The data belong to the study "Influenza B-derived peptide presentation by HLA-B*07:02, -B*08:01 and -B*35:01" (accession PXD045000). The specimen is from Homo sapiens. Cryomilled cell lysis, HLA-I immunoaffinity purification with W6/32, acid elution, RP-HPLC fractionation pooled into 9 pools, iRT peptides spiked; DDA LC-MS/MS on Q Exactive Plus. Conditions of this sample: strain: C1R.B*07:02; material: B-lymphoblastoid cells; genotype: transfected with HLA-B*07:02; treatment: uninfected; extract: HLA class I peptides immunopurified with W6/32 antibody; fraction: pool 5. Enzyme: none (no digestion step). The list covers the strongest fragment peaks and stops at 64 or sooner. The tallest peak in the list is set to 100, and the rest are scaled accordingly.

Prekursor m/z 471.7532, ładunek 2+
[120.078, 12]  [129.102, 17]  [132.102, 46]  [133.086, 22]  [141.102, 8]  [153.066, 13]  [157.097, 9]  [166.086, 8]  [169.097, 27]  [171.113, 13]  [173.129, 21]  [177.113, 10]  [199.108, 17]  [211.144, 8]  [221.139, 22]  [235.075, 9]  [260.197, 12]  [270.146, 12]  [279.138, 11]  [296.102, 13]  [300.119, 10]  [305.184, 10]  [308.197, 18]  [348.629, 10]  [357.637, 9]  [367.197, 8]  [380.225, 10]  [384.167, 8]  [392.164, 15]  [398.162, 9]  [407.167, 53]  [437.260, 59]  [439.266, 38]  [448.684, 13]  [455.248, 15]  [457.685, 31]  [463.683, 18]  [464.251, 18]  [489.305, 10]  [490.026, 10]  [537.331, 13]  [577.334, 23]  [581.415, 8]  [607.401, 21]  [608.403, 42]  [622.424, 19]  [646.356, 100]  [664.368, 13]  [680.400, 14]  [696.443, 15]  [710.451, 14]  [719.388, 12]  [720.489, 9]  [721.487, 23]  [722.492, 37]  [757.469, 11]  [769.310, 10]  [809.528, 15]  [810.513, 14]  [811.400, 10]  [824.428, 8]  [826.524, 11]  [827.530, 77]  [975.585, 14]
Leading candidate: TPAPPLSM[Oxidation]L (confidence 0.99)
PTMs: oxidation on M8
Theoretical neutral mass: 941.4892 Da
Error: +2.8 ppm
Intensity explained: 25%
Bond coverage: 7 of 8
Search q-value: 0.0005
Protein: UBX domain-containing protein 11 (UBXN11, Q5T124)
Residues: 391-399
Protein's organism: Homo sapiens
Peak identities: b7-H2O 646.356; y1 132.102; b6 577.334; b5 464.251; int(PPL) 308.197; b2 199.108; y7-CH4SO 680.400; a2 171.113; b7 664.368; b3 270.146; y2 279.138; b8 811.400; b4 367.197